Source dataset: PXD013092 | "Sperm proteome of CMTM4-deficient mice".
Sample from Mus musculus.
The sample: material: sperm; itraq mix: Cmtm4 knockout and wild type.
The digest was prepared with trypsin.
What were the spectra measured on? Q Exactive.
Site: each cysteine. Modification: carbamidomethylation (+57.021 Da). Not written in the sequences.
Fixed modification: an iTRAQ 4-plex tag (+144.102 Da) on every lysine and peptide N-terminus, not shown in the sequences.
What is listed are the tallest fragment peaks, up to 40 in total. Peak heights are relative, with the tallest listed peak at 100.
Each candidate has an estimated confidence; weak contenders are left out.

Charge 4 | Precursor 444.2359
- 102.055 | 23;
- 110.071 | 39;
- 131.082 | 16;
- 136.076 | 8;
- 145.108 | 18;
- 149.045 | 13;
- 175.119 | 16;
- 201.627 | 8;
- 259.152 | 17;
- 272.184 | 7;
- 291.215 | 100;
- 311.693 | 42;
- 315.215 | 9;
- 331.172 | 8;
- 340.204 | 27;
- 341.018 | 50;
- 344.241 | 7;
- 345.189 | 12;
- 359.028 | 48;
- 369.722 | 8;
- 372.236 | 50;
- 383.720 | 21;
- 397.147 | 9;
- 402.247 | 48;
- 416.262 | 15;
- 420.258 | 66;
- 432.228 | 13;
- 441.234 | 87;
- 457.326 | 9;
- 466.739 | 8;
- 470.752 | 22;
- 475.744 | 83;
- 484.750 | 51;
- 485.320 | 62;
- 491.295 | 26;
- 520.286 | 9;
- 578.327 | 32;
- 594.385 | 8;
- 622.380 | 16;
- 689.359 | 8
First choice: NIIHGSDSVESAEK, probability 0.99
Elemental formula: C69[13C]6H124N20[15N]2O27 | Calculated monoisotopic mass: 1772.9148 Da | Precursor neutral mass: 1772.914 Da | Stretches of unproven order: V9-E10
Annotated peaks:
102.06,immonium E
110.07,immonium H
145.11,intact tag
201.63,y_2-H2O 2+
259.15,b_1
291.22,y_1
311.69,b_4 2+
340.20,b_5 2+
344.24,a_2
372.24,b_2
383.72,b_6 2+
397.15,int(HGSD)
402.25,y_2-H2O
420.26,y_2
432.23,b_7-H2O 2+
441.23,b_7 2+
457.33,a_3
475.74,b_8-H2O 2+
484.75,b_8 2+
485.32,b_3
491.30,y_3
578.33,y_4
594.39,a_4
622.38,b_4
689.36,y_5-H2O